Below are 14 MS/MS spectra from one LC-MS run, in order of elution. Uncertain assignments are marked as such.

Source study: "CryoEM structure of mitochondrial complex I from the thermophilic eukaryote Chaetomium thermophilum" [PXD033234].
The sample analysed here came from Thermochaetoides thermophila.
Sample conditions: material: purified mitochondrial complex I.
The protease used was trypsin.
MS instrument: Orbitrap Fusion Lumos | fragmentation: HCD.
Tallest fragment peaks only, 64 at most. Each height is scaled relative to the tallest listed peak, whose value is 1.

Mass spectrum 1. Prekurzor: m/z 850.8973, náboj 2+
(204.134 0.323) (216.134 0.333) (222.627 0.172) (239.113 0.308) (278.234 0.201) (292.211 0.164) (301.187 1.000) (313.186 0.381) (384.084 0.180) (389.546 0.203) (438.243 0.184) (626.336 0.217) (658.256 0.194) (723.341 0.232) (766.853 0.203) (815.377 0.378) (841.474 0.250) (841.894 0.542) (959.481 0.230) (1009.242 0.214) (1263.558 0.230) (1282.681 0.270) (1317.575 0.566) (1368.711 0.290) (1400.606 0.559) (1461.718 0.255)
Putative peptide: APSKTDDSQEGFHPGK
P(correct): 0.90
Theoretical neutral mass: 1699.7802 Da | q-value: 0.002 | Source protein: V-type proton ATPase catalytic subunit A (CTHT_0027860, G0S792)
Labelled peaks: 204.13 [y2], 216.13 [SK internal], 301.19 [y3], 313.19 [PSK internal], 438.24 [y4], 723.34 [y13^2], 766.85 [y14^2], 815.38 [y15^2], 841.89 [prec-18^2], 1263.56 [b12], 1317.58 [y12], 1400.61 [b13]

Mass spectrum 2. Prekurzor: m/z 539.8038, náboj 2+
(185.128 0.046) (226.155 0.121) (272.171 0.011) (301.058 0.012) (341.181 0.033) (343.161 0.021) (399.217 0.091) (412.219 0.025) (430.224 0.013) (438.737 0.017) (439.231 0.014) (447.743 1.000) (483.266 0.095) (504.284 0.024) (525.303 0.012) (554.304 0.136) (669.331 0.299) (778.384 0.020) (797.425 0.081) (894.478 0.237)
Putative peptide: ALPKDAPNPR
P(correct): 0.99
Theoretical neutral mass: 1077.5931 Da | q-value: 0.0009 | Source protein: NADH-ubiquinone oxidoreductase 30.4 kDa subunit-like protein (CTHT_0043400, G0S8U1)
Labelled peaks: 185.13 [b2], 226.16 [PK internal], 272.17 [y2], 341.18 [PKD internal], 399.22 [y7^2], 412.22 [PKDA internal], 438.74 [y8-18^2], 439.23 [y8-17^2], 447.74 [y8^2], 483.27 [y4], 504.28 [y9^2], 525.30 [b5], 554.30 [y5], 669.33 [y6], 797.43 [y7], 894.48 [y8]

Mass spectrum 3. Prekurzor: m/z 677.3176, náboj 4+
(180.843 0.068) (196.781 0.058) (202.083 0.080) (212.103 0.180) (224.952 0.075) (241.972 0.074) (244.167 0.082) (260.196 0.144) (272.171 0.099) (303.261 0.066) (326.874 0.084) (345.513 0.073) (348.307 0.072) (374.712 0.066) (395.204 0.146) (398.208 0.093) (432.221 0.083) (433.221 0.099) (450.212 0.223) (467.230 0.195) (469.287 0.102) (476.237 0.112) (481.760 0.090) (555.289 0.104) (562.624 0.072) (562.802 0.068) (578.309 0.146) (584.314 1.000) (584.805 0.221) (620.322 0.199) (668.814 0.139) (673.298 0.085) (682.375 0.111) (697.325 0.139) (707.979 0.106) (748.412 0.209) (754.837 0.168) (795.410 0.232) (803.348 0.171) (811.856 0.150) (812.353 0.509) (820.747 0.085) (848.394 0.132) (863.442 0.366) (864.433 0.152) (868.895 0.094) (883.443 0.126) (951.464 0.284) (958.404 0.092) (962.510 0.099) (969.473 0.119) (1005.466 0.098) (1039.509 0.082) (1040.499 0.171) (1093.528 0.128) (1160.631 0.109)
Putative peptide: RQLADPNSSIDDGSGDDVN[Deamidated]GLKGMSR with an M+1 precursor
P(correct): 0.90
Theoretical neutral mass: 2704.2359 Da | Source protein: serine--tRNA ligase (CTHT_0007410, G0RYP4)
Labelled peaks: 202.08 [NS internal], 212.10 [PN internal], 374.71 [y7^2], 398.21 [b7^2], 432.22 [y8^2], 450.21 [y4], 469.29 [b4], 476.24 [b9-18^2], 481.76 [y9^2], 578.31 [y5], 584.31 [b5], 668.81 [y13^2], 697.33 [y14^2], 707.98 [y21^3], 748.41 [y7], 754.84 [y15^2], 795.41 [b7], 803.35 [y16-18^2], 812.35 [y16^2], 863.44 [y8], 864.43 [b8-18], 868.90 [y17^2], 951.46 [b9-18], 962.51 [y9], 969.47 [b9]

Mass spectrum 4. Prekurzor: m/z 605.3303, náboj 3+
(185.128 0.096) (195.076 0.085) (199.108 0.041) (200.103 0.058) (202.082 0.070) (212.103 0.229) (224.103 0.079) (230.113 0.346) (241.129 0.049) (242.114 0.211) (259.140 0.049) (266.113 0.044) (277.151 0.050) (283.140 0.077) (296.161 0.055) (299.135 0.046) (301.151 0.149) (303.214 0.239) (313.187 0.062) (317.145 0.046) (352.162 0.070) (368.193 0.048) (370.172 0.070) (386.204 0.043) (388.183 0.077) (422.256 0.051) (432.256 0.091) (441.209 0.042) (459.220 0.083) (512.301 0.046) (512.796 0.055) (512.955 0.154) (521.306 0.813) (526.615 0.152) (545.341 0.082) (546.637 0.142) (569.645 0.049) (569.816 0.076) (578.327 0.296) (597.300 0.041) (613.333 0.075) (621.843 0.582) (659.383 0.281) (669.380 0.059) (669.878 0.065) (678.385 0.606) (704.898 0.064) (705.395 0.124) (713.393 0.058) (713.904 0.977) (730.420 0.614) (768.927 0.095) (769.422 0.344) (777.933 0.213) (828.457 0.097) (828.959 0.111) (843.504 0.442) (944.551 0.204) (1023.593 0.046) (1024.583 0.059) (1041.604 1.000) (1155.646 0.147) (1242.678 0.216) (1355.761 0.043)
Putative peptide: ASTQALSNPTLANIEKR
P(correct): 0.99
Theoretical neutral mass: 1812.9694 Da | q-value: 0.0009 | Source protein: Cytochrome c oxidase polypeptide V (CTHT_0001220, G0RZ05)
Labelled peaks: 185.13 [AL internal], 199.11 [PT internal], 200.10 [QA internal], 202.08 [SN internal], 212.10 [NP internal], 230.11 [TQ internal], 242.11 [b3-18], 283.14 [TQA-18 internal], 299.14 [SNP internal], 301.15 [TQA internal], 303.21 [y2], 313.19 [QAL internal], 317.15 [STQ internal], 370.17 [b4-18], 386.20 [ALSN internal], 388.18 [b4], 422.26 [y7^2], 432.26 [y3], 441.21 [b5-18], 459.22 [b5], 512.30 [y9-18^2], 512.80 [y9-17^2], 521.31 [y9^2], 545.34 [y4], 569.82 [y10-17^2], 578.33 [y10^2], 613.33 [y11-17^2], 621.84 [y11^2], 659.38 [y5], 669.38 [y12-18^2], 669.88 [y12-17^2], 678.39 [y12^2], 704.90 [y13-18^2], 705.40 [y13-17^2], 713.39 [y6-17], 713.90 [y13^2], 730.42 [y6], 768.93 [y14-18^2], 769.42 [y14-17^2], 777.93 [y14^2], 828.46 [y15^2], 828.96 [y15^2 M+1], 843.50 [y7], 944.55 [y8], 1023.59 [y9-18], 1024.58 [y9-17], 1041.60 [y9], 1155.65 [y10], 1242.68 [y11], 1355.76 [y12]

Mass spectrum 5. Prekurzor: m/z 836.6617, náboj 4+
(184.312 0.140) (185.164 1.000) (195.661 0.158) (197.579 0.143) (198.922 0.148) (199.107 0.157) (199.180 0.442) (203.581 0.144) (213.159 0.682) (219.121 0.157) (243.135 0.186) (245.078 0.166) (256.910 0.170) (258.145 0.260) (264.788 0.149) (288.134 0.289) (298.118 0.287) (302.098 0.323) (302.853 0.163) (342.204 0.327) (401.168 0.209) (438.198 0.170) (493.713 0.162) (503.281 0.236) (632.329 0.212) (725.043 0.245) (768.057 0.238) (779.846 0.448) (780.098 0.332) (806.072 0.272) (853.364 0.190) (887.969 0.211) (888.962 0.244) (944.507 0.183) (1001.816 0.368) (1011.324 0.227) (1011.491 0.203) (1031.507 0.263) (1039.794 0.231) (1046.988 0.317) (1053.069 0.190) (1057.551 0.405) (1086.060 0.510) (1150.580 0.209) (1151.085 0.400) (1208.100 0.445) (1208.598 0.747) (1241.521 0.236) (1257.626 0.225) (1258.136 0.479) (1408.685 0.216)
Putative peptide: VLEWDGEVDEGPELEGSRTLEEKIEGGLEK with an M+1 precursor
P(correct): 0.90
Theoretical neutral mass: 3341.6151 Da | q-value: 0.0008 | Source protein: NADH-ubiquinone oxidoreductase-like protein (CTHT_0029890, G0S8H4)
Labelled peaks: 185.16 [a2], 213.16 [b2], 243.14 [y5-18^2], 258.15 [y2-18], 302.10 [DGE internal], 342.20 [b3], 401.17 [DGEV internal], 503.28 [y5], 632.33 [y6], 887.97 [y16^2], 944.51 [y17^2], 1057.55 [y19^2], 1086.06 [y20^2], 1150.58 [y21^2], 1151.09 [y21^2 M+1], 1208.10 [y22^2], 1208.60 [y22^2 M+1], 1257.63 [y23^2], 1258.14 [y23^2 M+1]

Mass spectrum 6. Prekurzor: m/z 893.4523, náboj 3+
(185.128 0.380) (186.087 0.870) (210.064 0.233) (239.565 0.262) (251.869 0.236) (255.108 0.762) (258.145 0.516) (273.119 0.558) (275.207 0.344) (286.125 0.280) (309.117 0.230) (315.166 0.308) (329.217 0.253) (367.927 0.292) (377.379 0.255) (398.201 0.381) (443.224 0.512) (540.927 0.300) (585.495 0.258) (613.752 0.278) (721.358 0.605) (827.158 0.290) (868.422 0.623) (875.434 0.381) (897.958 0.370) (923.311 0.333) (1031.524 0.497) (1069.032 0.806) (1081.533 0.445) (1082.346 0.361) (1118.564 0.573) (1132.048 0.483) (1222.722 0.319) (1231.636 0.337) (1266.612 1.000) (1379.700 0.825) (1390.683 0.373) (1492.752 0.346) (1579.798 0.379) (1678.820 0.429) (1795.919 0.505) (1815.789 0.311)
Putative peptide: GQSAVVGN[Deamidated]GLGGTSLINANVFMEADKK
P(correct): 0.90
Theoretical neutral mass: 2677.3381 Da | Source protein: Cholesterol oxidase (CTHT_0027980, G0S7F7)
Labelled peaks: 186.09 [b2], 255.11 [b3-18], 258.15 [SAV internal], 273.12 [b3], 275.21 [y2], 315.17 [ADK internal], 443.22 [b5], 721.36 [y6], 868.42 [y7], 897.96 [y17^2], 1031.52 [y20-18^2], 1069.03 [y21^2], 1081.53 [y9], 1118.56 [y22^2], 1266.61 [y11], 1379.70 [y12], 1579.80 [y14]

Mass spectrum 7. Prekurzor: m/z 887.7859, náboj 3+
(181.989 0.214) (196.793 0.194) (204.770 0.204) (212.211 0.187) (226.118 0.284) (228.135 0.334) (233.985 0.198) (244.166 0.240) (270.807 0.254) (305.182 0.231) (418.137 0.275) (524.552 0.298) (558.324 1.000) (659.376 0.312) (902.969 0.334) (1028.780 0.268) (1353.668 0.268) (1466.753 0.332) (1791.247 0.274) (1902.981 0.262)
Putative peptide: ALC[Carbamidomethyl]QEAALSLHIGEIMYTTPGVTGK with an M+1 precursor
P(correct): 0.60
Labelled peaks: 305.18 [y3], 418.14 [C[Carbamidomethyl]QE internal], 558.32 [y6], 659.38 [y7], 1353.67 [y13], 1466.75 [y14]

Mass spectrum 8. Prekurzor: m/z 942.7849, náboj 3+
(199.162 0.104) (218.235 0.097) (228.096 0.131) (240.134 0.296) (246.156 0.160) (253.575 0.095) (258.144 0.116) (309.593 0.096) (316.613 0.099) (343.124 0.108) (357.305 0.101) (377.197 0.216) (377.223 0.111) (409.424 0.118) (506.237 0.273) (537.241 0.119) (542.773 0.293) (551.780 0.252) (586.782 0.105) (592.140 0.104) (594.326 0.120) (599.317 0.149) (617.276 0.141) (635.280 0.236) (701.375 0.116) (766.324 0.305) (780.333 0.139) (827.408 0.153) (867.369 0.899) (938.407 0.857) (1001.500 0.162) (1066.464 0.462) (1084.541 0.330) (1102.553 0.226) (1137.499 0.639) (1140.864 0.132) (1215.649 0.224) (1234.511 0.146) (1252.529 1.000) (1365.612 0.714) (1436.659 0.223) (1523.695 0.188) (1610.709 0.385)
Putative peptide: GTVVKDTWNTISSAIDAQATMEEMAR with an M+1 precursor
P(correct): 0.99
Theoretical neutral mass: 2824.3371 Da | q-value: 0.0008 | Source protein: J domain-containing protein (CTHT_0047810, G0SAU4)
Labelled peaks: 240.13 [b3-18], 246.16 [y2], 258.14 [b3], 377.20 [y3], 506.24 [y4], 542.77 [b10-18^2], 551.78 [b10^2], 599.32 [b11-18^2], 617.28 [y5-18], 635.28 [y5], 701.38 [b7], 766.32 [y6], 867.37 [y7], 938.41 [y8], 1001.50 [b9], 1066.46 [y9], 1084.54 [b10-18], 1102.55 [b10], 1137.50 [y10], 1215.65 [b11], 1234.51 [y11-18], 1252.53 [y11], 1365.61 [y12], 1436.66 [y13], 1523.70 [y14], 1610.71 [y15]

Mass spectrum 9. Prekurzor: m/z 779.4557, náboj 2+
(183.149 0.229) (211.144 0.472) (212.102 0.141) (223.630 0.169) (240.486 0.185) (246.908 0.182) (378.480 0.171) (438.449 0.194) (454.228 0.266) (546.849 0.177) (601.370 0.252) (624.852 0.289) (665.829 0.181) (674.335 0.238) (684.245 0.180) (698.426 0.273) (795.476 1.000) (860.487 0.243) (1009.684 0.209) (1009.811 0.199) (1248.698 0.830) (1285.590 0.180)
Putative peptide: LPVPNLEPPPPLKF
P(correct): 0.90
Theoretical neutral mass: 1556.8967 Da | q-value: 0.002 | Source protein: NADH dehydrogenase [ubiquinone] 1 beta subcomplex subunit 9 (CTHT_0048190, G0SAY0)
Labelled peaks: 183.15 [a2], 211.14 [b2], 212.10 [PN internal], 454.23 [PNLE internal], 601.37 [y5], 624.85 [y11^2], 698.43 [y6], 795.48 [y7], 860.49 [b8], 1248.70 [y11]

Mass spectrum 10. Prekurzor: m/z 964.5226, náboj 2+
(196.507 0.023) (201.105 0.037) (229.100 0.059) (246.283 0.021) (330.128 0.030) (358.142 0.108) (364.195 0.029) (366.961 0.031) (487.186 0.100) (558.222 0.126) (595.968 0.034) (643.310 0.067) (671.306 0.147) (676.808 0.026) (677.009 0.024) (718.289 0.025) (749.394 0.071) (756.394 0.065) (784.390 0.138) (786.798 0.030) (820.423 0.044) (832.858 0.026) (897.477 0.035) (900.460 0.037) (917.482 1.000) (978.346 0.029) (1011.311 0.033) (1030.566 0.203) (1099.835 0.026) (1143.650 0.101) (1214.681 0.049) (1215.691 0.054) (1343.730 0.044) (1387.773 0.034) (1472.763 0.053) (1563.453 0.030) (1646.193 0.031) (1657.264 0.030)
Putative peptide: LLPMEEALLPAPTFTQR with an M+1 precursor
P(correct): 0.99
Theoretical neutral mass: 1926.0285 Da | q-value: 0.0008 | Source protein: Nucleoporin NUP53 (NUP53, G0S156)
Labelled peaks: 201.11 [PM-28 internal], 229.10 [PM internal], 330.13 [EEA internal], 358.14 [PME internal], 487.19 [PMEE internal], 558.22 [PMEEA internal], 671.31 [PMEEAL internal], 749.39 [y6], 756.39 [a7], 784.39 [b7], 820.42 [y7], 897.48 [b8], 900.46 [y8-17], 917.48 [y8], 1030.57 [y9], 1143.65 [y10], 1214.68 [y11], 1215.69 [y11 M+1], 1343.73 [y12], 1472.76 [y13]

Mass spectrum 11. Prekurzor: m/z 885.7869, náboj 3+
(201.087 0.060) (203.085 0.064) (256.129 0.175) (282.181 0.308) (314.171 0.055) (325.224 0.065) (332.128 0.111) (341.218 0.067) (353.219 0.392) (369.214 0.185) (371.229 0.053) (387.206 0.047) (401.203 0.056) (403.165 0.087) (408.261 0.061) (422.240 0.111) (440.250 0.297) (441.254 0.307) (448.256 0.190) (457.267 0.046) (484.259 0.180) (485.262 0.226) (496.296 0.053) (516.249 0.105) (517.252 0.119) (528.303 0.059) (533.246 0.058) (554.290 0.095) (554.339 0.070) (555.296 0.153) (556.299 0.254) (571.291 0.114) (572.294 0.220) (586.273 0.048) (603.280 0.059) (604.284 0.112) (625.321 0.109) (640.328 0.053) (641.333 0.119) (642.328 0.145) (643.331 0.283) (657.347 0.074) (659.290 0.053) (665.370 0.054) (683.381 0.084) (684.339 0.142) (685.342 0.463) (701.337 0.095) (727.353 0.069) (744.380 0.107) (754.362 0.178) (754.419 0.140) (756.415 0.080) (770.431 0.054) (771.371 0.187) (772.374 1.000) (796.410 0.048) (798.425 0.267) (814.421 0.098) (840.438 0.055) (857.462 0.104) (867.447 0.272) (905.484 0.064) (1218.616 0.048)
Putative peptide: IPPRTPENPFGMVVEDQLWPGFK with an M+1 precursor
P(correct): 0.60
Labelled peaks: 448.26 [y4], 744.38 [y13-18^2], 905.48 [b8], 1218.62 [y10]

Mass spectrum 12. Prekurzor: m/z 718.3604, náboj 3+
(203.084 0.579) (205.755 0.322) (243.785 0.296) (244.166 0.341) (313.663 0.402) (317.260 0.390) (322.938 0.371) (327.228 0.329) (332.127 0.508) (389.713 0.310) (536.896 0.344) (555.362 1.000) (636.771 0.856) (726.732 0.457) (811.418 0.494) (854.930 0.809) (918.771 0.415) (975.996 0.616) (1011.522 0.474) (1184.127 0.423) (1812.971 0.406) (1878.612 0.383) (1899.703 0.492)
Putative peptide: MAEISPALAAYDVVEPVALR with a calcium ion in place of two protons (+37.947 Da); the site is not settled
P(correct): 0.40
Labelled peaks: 203.08 [b2], 332.13 [b3], 555.36 [y5], 811.42 [y15^2], 854.93 [y16^2], 976.00 [y18^2], 1011.52 [y19^2]

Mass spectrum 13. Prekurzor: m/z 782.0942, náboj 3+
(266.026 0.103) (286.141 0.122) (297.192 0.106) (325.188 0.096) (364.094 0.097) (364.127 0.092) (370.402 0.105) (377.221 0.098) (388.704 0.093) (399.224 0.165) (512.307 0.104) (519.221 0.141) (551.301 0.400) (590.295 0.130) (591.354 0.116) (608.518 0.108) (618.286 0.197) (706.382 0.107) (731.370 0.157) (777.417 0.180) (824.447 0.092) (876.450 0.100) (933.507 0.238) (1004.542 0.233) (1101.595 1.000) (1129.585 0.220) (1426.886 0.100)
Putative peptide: EVGIIPSNYGVLPAGVADTIVMK with an M+1 precursor
P(correct): 0.99
Theoretical neutral mass: 2342.2556 Da | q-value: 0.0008 | Source protein: P-type Na(+) transporter (CTHT_0030720, G0S451)
Labelled peaks: 286.14 [b3], 325.19 [PAGV internal], 377.22 [y3], 399.22 [b4], 512.31 [b5], 519.22 [PSNYG internal], 551.30 [y11^2], 591.35 [y5], 618.29 [PSNYGV internal], 706.38 [y6], 777.42 [y7], 824.45 [y16^2], 933.51 [y9], 1004.54 [y10], 1101.60 [y11], 1129.59 [b11]

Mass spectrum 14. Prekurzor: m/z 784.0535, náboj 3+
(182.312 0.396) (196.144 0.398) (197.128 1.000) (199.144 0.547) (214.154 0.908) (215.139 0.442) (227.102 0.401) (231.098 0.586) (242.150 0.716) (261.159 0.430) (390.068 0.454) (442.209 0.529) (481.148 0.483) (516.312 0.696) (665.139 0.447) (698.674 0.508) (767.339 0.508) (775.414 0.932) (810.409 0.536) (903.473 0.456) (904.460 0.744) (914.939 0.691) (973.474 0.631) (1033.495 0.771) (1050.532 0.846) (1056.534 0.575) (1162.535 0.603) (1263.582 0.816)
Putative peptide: QLPEGWVYLTEEEMQQLQK with an M+1 precursor
P(correct): 0.98
Theoretical neutral mass: 2348.1358 Da | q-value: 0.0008 | Source protein: Mitochondrial respiratory chain complexes assembly protein rca1-like protein (CTHT_0029080, G0S820)
Labelled peaks: 197.13 [LT-18 internal], 214.15 [a2], 215.14 [LT internal], 227.10 [PE internal], 231.10 [TE internal], 242.15 [b2], 516.31 [y4], 775.41 [y6], 810.41 [b7], 904.46 [y7], 973.47 [b8], 1033.50 [y8], 1162.54 [y9], 1263.58 [y10]